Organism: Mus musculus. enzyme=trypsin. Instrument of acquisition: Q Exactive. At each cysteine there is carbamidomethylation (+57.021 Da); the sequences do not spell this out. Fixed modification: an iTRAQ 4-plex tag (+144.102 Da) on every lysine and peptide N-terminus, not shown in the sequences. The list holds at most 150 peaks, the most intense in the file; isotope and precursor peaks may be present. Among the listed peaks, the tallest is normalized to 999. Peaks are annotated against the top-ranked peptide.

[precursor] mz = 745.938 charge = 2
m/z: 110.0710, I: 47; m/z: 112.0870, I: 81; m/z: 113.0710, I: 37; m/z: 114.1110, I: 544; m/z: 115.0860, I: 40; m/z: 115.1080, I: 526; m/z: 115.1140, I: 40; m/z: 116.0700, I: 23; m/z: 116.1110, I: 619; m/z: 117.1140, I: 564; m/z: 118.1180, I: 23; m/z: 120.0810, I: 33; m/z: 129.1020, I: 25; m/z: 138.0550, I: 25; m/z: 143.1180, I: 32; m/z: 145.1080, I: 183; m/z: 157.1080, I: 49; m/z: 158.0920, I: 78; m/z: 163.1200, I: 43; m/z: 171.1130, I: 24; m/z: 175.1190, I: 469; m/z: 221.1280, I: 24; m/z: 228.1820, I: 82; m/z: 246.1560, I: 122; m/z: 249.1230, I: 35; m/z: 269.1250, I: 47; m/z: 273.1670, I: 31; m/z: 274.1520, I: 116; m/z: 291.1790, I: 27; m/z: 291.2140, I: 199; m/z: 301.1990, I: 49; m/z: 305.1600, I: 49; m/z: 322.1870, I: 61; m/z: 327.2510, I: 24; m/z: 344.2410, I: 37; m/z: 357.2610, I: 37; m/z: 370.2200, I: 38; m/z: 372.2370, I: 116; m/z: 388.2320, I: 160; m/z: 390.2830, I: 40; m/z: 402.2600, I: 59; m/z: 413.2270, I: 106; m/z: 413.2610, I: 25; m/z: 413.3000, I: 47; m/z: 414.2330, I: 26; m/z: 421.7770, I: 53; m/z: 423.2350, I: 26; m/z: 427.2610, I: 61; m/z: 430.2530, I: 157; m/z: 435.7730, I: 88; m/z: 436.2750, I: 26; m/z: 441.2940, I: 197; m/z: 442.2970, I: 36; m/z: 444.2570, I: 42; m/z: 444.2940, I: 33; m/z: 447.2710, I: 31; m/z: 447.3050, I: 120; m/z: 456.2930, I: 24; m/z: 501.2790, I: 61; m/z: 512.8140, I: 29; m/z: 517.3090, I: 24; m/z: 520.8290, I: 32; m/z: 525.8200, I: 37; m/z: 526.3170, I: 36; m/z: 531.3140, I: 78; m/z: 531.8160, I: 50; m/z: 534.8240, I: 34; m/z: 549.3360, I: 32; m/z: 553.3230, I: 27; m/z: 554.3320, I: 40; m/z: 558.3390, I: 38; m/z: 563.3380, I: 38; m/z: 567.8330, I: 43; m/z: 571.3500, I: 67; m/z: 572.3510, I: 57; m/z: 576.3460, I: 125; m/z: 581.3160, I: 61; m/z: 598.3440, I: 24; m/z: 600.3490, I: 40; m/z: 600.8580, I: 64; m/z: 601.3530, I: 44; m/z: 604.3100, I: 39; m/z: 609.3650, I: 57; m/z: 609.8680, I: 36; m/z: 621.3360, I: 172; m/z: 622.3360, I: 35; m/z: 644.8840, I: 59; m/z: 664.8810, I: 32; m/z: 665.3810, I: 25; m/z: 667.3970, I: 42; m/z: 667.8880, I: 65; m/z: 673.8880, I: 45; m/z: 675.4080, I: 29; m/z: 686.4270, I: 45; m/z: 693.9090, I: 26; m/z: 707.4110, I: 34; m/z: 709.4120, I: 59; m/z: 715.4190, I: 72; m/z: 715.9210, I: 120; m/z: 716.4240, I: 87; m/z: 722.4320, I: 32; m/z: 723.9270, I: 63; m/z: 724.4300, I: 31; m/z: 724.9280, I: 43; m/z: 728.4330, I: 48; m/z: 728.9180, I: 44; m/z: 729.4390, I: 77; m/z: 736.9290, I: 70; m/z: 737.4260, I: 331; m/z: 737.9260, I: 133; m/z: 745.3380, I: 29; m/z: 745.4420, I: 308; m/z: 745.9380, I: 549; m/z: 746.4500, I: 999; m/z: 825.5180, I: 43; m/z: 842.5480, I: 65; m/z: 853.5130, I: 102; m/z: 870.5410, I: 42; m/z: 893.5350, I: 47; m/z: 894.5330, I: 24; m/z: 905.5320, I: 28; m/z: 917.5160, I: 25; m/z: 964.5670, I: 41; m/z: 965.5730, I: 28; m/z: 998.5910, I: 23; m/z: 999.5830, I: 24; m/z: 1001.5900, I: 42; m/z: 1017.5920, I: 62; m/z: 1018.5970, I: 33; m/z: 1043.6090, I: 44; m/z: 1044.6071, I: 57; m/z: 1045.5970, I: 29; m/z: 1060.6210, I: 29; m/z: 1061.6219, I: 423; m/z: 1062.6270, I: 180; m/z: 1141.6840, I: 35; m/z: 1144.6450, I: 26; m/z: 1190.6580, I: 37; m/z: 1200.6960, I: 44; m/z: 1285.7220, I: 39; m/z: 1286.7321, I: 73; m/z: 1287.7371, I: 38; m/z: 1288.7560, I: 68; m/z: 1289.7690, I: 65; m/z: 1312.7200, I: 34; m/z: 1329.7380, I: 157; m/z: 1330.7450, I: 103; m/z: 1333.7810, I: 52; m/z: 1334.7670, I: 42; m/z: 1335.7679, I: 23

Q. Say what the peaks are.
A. {"175.1190": "y1", "322.1870": "y2", "423.2350": "y3", "621.3360": "y5", "893.5350": "y6", "447.2710": "y6(2+)", "964.5670": "y7", "1061.6219": "y8", "531.3140": "y8(2+)", "609.3650": "y9(2+)", "274.1520": "b1", "430.2530": "b2", "598.3440": "b4", "870.5410": "b5", "435.7730": "b5(2+)", "534.8240": "b7(2+)", "157.1080": "y1-H2O", "158.0920": "y1-NH3", "305.1600": "y2-NH3", "604.3100": "y5-NH3", "1043.6090": "y8-H2O", "1200.6960": "y9-NH3", "600.8580": "y9-NH3(2+)", "413.2270": "b2-NH3", "581.3160": "b4-NH3", "853.5130": "b5-NH3", "427.2610": "b5-NH3(2+)", "525.8200": "b7-H2O(2+)", "576.3460": "b8-H2O(2+)", "246.1560": "a1", "402.2600": "a2", "842.5480": "a5", "736.9290": "parent-H2O(2+)", "737.4260": "parent-NH3(2+)", "745.9380": "parent(2+)", "221.1280": "internal-TF-CO", "249.1230": "internal-TF", "344.2410": "internal-AK", "441.2940": "internal-PAK", "572.3510": "internal-KPTT", "112.0870": "imm. R-NH3", "120.0810": "imm. F", "145.1080": "tag ion", "114.1110": "reporter ion", "115.1080": "reporter ion", "115.1140": "reporter ion", "116.1110": "reporter ion", "117.1140": "reporter ion", "118.1180": "reporter ion iso1", "414.2330": "b2-NH3 iso1", "436.2750": "b5(2+) iso1", "442.2970": "internal-PAK iso1", "526.3170": "b7-H2O(2+) iso1", "531.8160": "y8(2+) iso1", "609.8680": "y9(2+) iso1", "622.3360": "y5 iso1", "737.9260": "parent-NH3(2+) iso1", "894.5330": "y6 iso1", "965.5730": "y7 iso1", "1044.6071": "y8-H2O iso1", "1062.6270": "y8 iso1"}

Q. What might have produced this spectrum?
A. ERPAKPTTFR
Probability: 99%
Other contenders: -

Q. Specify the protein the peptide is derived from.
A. Parkin coregulated gene protein homolog (Pacrg, Q9DAK2), residues 48 to 57.

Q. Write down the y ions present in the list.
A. y1, y2, y3, y5, y6, y7, y8 and y9.

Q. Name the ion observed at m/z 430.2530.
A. m/z 430.2530: b2, the first 2 residues (ER), charge 1+.